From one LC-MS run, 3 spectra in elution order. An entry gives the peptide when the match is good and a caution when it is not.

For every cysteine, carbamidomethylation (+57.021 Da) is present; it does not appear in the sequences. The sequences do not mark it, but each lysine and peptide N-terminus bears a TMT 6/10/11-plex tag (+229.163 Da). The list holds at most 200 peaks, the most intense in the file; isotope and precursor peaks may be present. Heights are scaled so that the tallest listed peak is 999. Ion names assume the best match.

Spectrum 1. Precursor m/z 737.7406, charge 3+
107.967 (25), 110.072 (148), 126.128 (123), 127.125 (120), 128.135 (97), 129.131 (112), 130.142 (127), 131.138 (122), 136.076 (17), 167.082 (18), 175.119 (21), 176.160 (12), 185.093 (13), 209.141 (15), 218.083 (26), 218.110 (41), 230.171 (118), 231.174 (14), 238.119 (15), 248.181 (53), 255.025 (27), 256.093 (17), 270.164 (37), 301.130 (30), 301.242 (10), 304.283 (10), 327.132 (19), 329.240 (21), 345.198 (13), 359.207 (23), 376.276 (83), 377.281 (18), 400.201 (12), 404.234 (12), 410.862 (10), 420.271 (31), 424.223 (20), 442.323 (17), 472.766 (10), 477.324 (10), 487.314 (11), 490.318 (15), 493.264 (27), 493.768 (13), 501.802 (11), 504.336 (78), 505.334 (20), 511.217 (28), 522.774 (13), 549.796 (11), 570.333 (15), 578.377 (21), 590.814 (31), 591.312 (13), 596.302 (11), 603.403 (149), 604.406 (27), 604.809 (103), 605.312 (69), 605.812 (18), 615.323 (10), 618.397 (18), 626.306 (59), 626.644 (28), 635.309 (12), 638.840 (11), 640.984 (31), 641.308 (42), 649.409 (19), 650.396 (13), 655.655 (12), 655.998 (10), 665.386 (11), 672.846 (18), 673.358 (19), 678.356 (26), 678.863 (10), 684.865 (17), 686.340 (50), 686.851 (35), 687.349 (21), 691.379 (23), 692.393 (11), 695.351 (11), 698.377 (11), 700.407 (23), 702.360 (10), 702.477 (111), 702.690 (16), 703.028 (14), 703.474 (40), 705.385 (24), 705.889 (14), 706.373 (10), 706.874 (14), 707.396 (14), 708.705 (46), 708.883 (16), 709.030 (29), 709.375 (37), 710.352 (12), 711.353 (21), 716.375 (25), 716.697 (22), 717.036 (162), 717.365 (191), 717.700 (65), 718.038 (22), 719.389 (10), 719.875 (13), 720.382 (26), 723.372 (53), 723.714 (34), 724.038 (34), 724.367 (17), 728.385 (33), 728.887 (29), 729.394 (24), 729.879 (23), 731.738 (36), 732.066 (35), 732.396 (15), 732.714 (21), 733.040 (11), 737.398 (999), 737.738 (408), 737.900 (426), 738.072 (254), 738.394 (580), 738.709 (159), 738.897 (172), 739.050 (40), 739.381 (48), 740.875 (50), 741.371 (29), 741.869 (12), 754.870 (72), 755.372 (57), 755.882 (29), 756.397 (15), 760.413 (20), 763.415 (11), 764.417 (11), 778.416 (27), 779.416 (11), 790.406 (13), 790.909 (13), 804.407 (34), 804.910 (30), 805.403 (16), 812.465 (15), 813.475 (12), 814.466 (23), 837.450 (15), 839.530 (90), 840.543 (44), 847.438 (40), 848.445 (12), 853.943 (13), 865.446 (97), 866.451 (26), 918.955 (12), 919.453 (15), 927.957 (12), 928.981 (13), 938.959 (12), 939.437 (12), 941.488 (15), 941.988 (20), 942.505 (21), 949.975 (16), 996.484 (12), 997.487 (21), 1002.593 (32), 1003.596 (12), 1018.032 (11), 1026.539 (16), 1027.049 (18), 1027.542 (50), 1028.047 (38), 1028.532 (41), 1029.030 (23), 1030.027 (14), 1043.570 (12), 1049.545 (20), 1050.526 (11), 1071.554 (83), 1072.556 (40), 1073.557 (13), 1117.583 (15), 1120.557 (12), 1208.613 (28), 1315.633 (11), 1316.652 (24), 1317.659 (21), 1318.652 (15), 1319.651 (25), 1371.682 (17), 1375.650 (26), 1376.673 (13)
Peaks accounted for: 110.072 = imm(H), 126.128 = tag reporter, 127.125 = tag reporter, 128.135 = tag reporter, 129.131 = tag reporter, 130.142 = tag reporter, 131.138 = tag reporter, 136.076 = imm(Y), 230.171 = tag ion, 231.174 = tag ion isotope, 301.242 = a1+, 329.240 = b1+, 376.276 = y1+, 377.281 = y1+ isotope, 400.201 = internal YHV, 420.271 = y5++, 442.323 = b2+, 487.314 = y2-NH3+, 501.802 = y6++, 504.336 = y2+, 570.333 = y7++, 596.302 = b8-NH3++, 603.403 = y3+, 604.406 = y3+ isotope, 604.809 = b8++, 605.312 = b8++ isotope, 605.812 = b8++ 2nd isotope, 686.340 = b9++, 700.407 = b4+, 702.477 = y4+, 703.474 = y4+ isotope, 731.738 = precursor-NH3+++, 732.066 = precursor-NH3+++ isotope, 732.396 = precursor-NH3+++ 2nd isotope, 754.870 = b10++, 755.372 = b10++ isotope, 804.407 = b11++, 804.910 = b11++ isotope, 814.466 = b5+, 839.530 = y5+, 853.943 = b12++, 941.488 = y13++, 941.988 = y13++ isotope, 942.505 = b6+, 1002.593 = y6+, 1003.596 = y6+ isotope, 1071.554 = b7+, 1072.556 = b7+ isotope, 1073.557 = b7+ 2nd isotope, 1208.613 = b8+, 1371.682 = b9+
Sequence: VLEENQEHYHVVQK at M+1 (confidence 99%)
Formula: C93[13C]8H158N24[15N]2O29; Matched intensity: 29%; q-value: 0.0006; Source protein: Nuclear pore complex protein Nup107 (Nup107, P52590); Location: 505-518

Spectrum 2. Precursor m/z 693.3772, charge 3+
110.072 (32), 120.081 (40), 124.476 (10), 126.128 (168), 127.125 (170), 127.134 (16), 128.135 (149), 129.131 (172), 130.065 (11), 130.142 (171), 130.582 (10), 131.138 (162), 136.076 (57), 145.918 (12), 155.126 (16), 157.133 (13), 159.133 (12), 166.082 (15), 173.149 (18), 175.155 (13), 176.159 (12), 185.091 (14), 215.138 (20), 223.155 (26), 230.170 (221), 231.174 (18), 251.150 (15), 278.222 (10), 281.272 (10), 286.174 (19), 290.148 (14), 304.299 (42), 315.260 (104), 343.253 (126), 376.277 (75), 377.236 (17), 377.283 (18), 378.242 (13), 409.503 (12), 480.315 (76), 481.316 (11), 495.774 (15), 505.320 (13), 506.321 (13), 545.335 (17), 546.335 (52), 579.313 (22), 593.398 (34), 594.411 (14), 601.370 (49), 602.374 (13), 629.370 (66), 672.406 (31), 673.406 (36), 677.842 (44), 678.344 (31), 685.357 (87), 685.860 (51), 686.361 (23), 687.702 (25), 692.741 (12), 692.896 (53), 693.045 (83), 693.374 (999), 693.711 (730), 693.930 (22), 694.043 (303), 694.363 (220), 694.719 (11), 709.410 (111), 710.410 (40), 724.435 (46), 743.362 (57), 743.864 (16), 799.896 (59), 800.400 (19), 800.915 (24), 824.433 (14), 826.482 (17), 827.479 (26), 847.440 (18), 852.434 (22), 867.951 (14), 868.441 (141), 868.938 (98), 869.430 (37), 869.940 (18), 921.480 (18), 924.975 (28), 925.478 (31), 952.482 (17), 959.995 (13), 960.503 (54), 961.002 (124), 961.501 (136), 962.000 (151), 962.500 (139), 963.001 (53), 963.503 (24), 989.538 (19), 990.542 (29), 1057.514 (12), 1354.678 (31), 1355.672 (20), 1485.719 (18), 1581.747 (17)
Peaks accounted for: nothing assigned
Sequence: not identified

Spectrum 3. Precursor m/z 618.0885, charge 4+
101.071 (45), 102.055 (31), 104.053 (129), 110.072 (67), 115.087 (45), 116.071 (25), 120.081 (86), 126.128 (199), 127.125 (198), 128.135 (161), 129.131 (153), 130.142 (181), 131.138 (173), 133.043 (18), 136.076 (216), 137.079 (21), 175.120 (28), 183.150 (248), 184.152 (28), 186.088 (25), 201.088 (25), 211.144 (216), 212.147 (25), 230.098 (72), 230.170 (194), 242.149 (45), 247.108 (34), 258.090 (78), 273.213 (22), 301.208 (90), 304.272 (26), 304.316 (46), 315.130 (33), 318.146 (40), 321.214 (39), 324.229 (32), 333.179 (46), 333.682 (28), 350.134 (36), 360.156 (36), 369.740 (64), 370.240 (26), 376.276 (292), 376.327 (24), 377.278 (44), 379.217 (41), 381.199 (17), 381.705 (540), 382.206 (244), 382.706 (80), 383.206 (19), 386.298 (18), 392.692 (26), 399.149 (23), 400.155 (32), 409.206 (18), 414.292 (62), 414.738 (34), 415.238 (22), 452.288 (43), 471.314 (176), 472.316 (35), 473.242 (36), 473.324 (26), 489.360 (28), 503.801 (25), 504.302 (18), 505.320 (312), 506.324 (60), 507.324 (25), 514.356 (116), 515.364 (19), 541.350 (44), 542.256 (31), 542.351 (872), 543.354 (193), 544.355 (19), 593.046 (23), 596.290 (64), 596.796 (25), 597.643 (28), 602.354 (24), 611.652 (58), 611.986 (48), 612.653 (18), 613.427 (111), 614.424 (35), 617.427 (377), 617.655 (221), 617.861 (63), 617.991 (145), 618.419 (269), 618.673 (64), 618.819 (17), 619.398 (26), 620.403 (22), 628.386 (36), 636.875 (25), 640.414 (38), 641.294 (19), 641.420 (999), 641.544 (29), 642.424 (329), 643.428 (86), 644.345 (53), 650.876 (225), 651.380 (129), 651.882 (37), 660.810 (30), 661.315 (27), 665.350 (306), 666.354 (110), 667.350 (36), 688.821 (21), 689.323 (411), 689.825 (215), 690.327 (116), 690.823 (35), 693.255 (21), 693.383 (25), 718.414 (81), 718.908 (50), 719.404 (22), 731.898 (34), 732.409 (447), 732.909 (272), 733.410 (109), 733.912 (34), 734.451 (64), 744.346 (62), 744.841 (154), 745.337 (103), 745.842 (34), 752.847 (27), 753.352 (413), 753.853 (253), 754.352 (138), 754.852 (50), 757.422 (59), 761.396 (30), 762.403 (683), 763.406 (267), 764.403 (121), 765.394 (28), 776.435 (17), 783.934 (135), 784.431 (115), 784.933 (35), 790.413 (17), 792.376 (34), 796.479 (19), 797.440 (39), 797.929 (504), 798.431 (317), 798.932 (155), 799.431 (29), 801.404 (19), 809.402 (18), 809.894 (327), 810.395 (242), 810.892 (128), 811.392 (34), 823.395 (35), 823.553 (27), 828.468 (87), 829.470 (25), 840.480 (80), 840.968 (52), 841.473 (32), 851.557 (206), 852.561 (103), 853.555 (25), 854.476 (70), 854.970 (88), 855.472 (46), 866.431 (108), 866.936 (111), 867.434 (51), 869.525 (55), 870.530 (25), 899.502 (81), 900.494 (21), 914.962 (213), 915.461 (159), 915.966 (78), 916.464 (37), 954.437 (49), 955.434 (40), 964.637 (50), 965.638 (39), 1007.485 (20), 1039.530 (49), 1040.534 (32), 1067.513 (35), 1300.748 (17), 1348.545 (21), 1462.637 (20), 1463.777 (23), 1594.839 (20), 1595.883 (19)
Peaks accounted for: 101.071 = imm(Q), 102.055 = imm(E), 104.053 = imm(M), 126.128 = tag reporter, 127.125 = tag reporter, 128.135 = tag reporter, 129.131 = tag reporter, 130.142 = tag reporter, 131.138 = tag reporter, 133.043 = imm(C(cam)), 136.076 = imm(Y), 137.079 = imm(Y) isotope, 183.150 = internal PL-CO, 184.152 = internal PL-CO isotope, 186.088 = internal QG, 211.144 = internal PL, 212.147 = internal PL isotope, 230.098 = internal PC-CO, 230.170 = tag ion, 242.149 = internal IQ, 258.090 = internal PC, 273.213 = a1+, 301.208 = b1+, 324.229 = internal PLI, 333.179 = y3++, 333.682 = y3++ isotope, 376.276 = y1+, 377.278 = y1+ isotope, 381.705 = y4++, 382.206 = y4++ isotope, 382.706 = y4++ 2nd isotope, 383.206 = y4++ 3rd isotope, 386.298 = a2+, 414.292 = b2+, 452.288 = internal PLIQ, 471.314 = b3+, 472.316 = b3+ isotope, 505.320 = y2+, 506.324 = y2+ isotope, 507.324 = y2+ 2nd isotope, 514.356 = a4+, 515.364 = a4+ isotope, 542.351 = b4+, 543.354 = b4+ isotope, 544.355 = b4+ 2nd isotope, 613.427 = a5+, 641.420 = b5+, 642.424 = b5+ isotope, 643.428 = b5+ 2nd isotope, 660.810 = y8++, 661.315 = y8++ isotope, 665.350 = y3+, 666.354 = y3+ isotope, 689.323 = y9++, 689.825 = y9++ isotope, 690.327 = y9++ 2nd isotope, 690.823 = y9++ 3rd isotope, 744.346 = y10-H2O++, 744.841 = y10-NH3++, 745.337 = y10-NH3++ isotope, 745.842 = y10-NH3++ 2nd isotope, 753.352 = y10++, 753.853 = y10++ isotope, 754.352 = y10++ 2nd isotope, 754.852 = y10++ 3rd isotope, 762.403 = y4+, 763.406 = y4+ isotope, 764.403 = y4+ 2nd isotope, 809.894 = y11++, 810.395 = y11++ isotope, 810.892 = y11++ 2nd isotope, 811.392 = y11++ 3rd isotope, 851.557 = b7+, 852.561 = b7+ isotope, 866.431 = y12++, 866.936 = y12++ isotope, 867.434 = y12++ 2nd isotope, 914.962 = y13++, 915.461 = y13++ isotope, 915.966 = y13++ 2nd isotope, 916.464 = y13++ 3rd isotope, 964.637 = b8+, 965.638 = b8+ isotope, 1300.748 = b11+, 1594.839 = b13+
Sequence: AIGAVPLIQGEYMIPCEK + a sodium ion in place of a proton (+21.982 Da) (site open) (confidence 90%)
Source protein: Cathepsin D (Ctsd, P24268); Location: 309-326

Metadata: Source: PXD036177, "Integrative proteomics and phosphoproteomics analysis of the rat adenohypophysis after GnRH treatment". The sample was sourced from Rattus norvegicus. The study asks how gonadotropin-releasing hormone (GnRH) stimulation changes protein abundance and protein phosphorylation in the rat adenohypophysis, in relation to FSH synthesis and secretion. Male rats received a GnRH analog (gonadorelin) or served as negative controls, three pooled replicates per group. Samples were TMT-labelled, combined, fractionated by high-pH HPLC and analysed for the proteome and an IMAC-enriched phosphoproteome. Sample details: material: adenohypophysis; multiplexed conditions: negative control and GnRH (gonadorelin) treated. Proteins were digested with trypsin. Instrument = Q Exactive HF; fragmentation = HCD.